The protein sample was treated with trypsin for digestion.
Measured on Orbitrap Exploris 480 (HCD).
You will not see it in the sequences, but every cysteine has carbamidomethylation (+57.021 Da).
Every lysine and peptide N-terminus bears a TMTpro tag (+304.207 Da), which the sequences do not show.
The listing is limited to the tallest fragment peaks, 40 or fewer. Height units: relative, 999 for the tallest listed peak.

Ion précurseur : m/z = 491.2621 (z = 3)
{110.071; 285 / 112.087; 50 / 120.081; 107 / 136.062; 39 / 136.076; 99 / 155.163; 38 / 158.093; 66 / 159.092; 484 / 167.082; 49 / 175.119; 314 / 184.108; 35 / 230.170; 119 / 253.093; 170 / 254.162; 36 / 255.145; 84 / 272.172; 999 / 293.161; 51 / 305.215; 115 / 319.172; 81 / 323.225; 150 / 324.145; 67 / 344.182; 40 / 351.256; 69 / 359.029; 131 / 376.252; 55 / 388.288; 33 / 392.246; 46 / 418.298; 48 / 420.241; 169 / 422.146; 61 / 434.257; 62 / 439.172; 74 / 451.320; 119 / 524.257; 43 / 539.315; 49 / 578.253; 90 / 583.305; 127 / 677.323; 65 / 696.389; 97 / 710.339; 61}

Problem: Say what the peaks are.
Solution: 112.087 imm R-NH3 | 136.076 imm Y | 158.093 y1-NH3+ | 175.119 y1+ | 305.215 cleaved tag | 319.172 y3+ | 392.246 a1+ | 420.241 b1+ | 578.253 y6+ | 583.305 b2+ | 677.323 y7+ | 696.389 b3+

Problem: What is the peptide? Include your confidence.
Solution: DYIVVGSDSGR (prob. 99%)

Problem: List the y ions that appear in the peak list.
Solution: y1, y3, y6 and y7.

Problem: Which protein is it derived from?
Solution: Splicing factor 3B subunit 3 (SF3B3, Q15393), residues 76 to 86.